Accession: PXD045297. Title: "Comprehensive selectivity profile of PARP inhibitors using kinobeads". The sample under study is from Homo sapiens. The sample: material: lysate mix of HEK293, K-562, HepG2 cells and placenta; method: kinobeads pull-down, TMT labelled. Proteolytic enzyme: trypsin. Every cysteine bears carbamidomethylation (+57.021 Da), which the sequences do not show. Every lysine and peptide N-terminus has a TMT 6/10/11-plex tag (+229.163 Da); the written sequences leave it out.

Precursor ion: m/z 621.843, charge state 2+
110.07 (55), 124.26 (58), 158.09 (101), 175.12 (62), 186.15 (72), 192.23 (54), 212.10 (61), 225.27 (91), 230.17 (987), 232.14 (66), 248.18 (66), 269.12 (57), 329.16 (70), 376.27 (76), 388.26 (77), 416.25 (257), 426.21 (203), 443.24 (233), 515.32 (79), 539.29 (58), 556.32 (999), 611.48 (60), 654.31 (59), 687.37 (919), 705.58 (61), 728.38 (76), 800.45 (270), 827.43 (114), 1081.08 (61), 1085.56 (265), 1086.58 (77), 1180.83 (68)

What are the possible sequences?
WVGDLPNGR
Confidence: 99%

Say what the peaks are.
175.12 y1
232.14 y2
443.24 y4
556.32 y5
728.38 y7
827.43 y8
416.25 b1
515.32 b2
687.37 b4
800.45 b5
158.09 y1-NH3
329.16 y3-NH3
426.21 y4-NH3
539.29 y5-NH3
654.31 y6-NH3
388.26 a1
212.10 PN internal
269.12 PNG internal
230.17 tag ion

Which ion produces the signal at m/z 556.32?
m/z 556.32 represents y5, namely the last 5 residues (LPNGR), charge 1+.

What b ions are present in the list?
b1, b2, b4 and b5.

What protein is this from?
Mucin-like protein 1 (MUCL1, Q96DR8), residues 79 to 87.

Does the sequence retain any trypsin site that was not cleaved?
No.